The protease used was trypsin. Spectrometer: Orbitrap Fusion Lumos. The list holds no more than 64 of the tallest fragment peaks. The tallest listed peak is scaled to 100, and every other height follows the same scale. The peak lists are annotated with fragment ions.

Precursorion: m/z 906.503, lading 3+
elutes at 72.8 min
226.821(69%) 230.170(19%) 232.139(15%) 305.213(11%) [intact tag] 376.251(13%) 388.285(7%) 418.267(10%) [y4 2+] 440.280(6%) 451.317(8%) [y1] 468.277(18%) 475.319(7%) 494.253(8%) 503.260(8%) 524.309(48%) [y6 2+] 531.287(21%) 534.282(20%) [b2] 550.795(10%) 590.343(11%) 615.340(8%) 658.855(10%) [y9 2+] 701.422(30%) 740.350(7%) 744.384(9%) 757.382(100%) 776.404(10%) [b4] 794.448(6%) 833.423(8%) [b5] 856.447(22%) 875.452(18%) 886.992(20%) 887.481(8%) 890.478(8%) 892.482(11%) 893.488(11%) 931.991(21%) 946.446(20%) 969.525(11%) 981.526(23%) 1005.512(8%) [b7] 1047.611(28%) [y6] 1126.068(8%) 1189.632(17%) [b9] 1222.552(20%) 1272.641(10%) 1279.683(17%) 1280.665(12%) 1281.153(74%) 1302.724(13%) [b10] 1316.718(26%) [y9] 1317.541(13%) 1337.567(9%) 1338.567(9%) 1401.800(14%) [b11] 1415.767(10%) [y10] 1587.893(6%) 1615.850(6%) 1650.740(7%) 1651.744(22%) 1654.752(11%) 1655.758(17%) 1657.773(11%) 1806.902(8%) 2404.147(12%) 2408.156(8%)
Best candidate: (tmtpro)-NDLQ(deam)GATLAIVPGDPDRVEK(tmtpro)
P(correct): 0.95
Could also be: none
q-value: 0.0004